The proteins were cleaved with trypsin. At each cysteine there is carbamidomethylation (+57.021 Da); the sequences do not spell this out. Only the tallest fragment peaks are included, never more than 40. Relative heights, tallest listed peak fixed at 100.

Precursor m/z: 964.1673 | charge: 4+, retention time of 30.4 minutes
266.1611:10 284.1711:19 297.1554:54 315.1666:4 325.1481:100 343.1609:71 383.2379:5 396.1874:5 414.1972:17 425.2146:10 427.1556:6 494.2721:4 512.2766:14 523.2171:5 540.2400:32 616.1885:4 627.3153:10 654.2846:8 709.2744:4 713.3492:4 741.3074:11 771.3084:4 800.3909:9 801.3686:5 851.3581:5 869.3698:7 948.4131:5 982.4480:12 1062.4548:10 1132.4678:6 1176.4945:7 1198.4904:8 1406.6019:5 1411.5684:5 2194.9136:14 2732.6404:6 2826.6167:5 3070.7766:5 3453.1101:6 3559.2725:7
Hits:
#1 ENVAPNNVDNSQINSGSGGTTGSTM(+15.99)TQDNM(+15.99)SSNEVHK: 0.60
#2 something unlisted: 0.40
Assignments:
b3-H2O+ 325.1481
b3+ 343.1609
internal PNNVD 540.2400
y2+ 284.1711
b4+ 414.1972
y4+ 512.2766
internal PNNV 425.2146
y2-H2O+ 266.1611
y7+ 800.3909
internal PNNVDN 654.2846
y10+ 1176.4945
y3+ 383.2379
b4-H2O+ 396.1874
y6+ 713.3492
y4-H2O+ 494.2721
a3+ 315.1666